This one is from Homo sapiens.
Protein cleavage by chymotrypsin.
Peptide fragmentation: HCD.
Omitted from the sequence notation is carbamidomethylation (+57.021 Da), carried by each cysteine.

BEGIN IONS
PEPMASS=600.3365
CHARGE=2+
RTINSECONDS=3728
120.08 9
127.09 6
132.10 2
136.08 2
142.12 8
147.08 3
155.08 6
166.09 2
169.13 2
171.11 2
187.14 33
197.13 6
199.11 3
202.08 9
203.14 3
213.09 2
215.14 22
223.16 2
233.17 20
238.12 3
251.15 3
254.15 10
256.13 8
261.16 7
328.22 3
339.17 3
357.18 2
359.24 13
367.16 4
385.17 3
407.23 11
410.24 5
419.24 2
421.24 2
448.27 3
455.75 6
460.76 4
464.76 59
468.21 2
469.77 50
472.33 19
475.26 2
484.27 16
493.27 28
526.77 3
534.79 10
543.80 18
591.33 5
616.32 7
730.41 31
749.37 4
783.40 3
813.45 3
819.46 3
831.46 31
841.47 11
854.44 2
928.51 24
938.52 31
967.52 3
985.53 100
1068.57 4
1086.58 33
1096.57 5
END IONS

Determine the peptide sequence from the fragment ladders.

The precursor ion at m/z 600.3365 carries charge 2+, so its neutral mass is 1198.658 Da.

y series | from C-terminus | start H2O + H+ (19.018):
y1 132.10: +113.08 = L/I
y2 203.14: +71.04 = A
y3 359.24: +156.10 = R
y4 472.33: +113.09 = L/I
y6 730.41: +258.08 = possibly E + E
y7 831.46: +101.05 = T
y8 928.51: +97.05 = P
y9 985.53: +57.02 = G
y10 1086.58: +101.05 = T
Delta (MH+ - last y): 113.09 = L/I

Reading the b ions from the N-terminus, with a proton (1.007) as the start:
b2 215.14: +214.13 = possibly L/I + T
b? 1068.57: +853.43 = a gap (residues unknown)
Gap from the last b ion to MH+ - H2O: 113.09 = L/I

Result: LTGPT<gap 258.08>LRAL, incomplete where a mass is shown. Leu and Ile weigh the same, so both are written L.

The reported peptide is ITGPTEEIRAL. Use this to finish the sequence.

258.08 Da is EE, whose residues add up to 258.085.
The peptide's calculated mass is 1198.656 Da.

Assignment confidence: 0.99
Fragment matches:
int. GP-CO 127.09
y1 132.10
int. GP 155.08
int. PT-CO 171.11
a2 187.14
b2-H2O 197.13
int. PT 199.11
y2 203.14
b2 215.14
int. TGP-H2O 238.12
b3-H2O 254.15
int. TGP 256.13
int. TGPT 357.18
y3 359.24
int. GPTE 385.17
y7-H2O++ 407.23
y8-H2O++ 455.75
y8++ 464.76
y4 472.33
y9-H2O++ 484.27
y9++ 493.27
b10++ 534.79
y10++ 543.80
precursor-H2O++ 591.33
y6 730.41
y7-H2O 813.45
y7 831.46
y8 928.51
y9-H2O 967.52
y9 985.53
b10 1068.57
y10 1086.58